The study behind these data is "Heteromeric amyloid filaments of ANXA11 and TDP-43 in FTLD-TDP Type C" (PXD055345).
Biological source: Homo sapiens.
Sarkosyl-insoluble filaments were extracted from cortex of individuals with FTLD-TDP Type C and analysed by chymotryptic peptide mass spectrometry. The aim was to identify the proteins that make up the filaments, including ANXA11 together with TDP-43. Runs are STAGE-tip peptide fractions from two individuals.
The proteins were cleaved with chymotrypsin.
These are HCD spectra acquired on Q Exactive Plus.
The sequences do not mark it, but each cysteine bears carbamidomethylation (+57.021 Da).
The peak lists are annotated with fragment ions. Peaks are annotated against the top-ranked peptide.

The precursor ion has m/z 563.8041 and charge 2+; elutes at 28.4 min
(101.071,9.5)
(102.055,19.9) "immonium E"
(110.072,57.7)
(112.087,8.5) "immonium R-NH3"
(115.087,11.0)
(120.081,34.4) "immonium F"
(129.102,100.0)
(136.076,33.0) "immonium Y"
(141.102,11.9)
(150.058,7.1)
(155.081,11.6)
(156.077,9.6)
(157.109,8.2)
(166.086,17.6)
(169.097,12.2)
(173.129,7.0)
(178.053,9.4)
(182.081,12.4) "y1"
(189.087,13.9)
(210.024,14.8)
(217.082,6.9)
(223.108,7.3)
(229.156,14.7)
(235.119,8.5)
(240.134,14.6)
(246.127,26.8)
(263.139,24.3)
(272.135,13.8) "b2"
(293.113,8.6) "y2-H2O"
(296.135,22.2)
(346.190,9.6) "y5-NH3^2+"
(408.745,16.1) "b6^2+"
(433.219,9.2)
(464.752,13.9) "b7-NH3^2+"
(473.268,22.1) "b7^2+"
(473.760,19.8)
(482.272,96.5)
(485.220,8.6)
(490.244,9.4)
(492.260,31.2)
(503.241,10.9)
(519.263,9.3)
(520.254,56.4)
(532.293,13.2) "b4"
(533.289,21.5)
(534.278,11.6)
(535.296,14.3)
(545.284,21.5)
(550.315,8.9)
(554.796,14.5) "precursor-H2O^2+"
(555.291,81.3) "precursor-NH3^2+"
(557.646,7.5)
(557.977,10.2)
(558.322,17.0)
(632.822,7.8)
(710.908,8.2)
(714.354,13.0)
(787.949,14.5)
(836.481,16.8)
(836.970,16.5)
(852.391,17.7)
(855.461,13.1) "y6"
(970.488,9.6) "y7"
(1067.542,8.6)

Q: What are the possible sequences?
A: {"RDFLRKEY": "98%"}